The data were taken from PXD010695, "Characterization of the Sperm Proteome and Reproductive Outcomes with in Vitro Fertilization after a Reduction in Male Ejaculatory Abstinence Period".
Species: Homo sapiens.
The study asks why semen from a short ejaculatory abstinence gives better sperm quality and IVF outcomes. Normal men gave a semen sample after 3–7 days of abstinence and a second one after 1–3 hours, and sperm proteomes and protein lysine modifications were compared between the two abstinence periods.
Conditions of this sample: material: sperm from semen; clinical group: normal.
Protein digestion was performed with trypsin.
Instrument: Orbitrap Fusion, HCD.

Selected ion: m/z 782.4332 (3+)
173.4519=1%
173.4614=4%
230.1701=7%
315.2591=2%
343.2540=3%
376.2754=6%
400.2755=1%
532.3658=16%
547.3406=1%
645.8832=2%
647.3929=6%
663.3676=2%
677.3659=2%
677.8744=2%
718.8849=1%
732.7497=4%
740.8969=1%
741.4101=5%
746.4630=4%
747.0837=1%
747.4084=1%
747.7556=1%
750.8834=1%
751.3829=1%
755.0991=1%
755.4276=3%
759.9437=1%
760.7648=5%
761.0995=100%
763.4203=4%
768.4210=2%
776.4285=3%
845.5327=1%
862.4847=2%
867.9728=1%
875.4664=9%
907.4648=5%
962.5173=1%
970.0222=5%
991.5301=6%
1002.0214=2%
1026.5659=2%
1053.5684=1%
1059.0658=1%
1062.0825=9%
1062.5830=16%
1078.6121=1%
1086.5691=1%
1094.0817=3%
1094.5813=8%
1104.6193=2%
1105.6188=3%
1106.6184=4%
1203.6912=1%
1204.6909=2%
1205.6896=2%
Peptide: not identified
Neutral mass: 2344.278 Da